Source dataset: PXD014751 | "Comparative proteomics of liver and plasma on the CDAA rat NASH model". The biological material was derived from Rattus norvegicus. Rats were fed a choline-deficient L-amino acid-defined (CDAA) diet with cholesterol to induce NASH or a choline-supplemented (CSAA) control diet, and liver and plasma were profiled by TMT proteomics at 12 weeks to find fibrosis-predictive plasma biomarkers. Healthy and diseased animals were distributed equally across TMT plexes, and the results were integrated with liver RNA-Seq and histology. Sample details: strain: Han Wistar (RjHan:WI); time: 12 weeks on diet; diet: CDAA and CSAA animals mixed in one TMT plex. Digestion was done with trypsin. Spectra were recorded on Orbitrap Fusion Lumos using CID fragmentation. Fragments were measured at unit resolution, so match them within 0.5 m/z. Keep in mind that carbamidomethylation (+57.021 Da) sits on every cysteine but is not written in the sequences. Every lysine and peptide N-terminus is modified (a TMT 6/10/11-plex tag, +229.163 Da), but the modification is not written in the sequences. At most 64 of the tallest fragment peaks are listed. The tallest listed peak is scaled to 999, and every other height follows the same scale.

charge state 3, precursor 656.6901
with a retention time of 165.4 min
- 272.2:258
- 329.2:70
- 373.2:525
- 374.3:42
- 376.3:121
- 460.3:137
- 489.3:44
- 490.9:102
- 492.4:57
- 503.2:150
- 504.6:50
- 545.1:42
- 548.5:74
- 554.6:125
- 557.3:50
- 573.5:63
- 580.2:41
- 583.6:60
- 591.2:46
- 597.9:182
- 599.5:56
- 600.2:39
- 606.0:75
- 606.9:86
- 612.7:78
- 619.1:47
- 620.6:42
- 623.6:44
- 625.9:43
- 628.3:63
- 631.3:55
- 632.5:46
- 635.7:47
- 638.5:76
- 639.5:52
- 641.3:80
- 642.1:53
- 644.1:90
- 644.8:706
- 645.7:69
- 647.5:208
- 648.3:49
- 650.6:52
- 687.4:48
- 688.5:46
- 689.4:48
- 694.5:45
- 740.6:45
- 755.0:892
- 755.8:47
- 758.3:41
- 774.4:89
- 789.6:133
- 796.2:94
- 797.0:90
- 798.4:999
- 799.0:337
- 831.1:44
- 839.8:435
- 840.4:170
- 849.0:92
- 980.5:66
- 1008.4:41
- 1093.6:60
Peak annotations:
ion	m/z
y(2)	272.2
y(3)	373.2
y(4)	460.3
y(6)	687.4
y(7)	774.4
b(3)	503.2
b(8)	980.5
b(8)²⁺	490.9
b(10)²⁺	597.9
b(11)²⁺	641.3
b(13)²⁺	755.0
b(14)²⁺	798.4
b(15)²⁺	849.0
y(12)-H2O²⁺	647.5
b(12)-H2O²⁺	689.4
b(14)-H2O²⁺	789.6
b(15)-H2O²⁺	839.8
y(3) iso1	374.3
Sequence: DASPGPLIDVSNISTPR
Confidence: 99%
Close rivals: -
Modifications: only the fixed ones
Molecular formula: C82[13C]4H143N22[15N]O29
Theoretical neutral mass: 1967.0527 Da
Source protein: Exocyst complex component 4 (Exoc4, Q62824)
Residues: 224-240
Neutral mass: 1967.048 Da
Order not fixed by the main ion series: D1-S3, P4-I8, D9-V10, N12-I13, P16-R17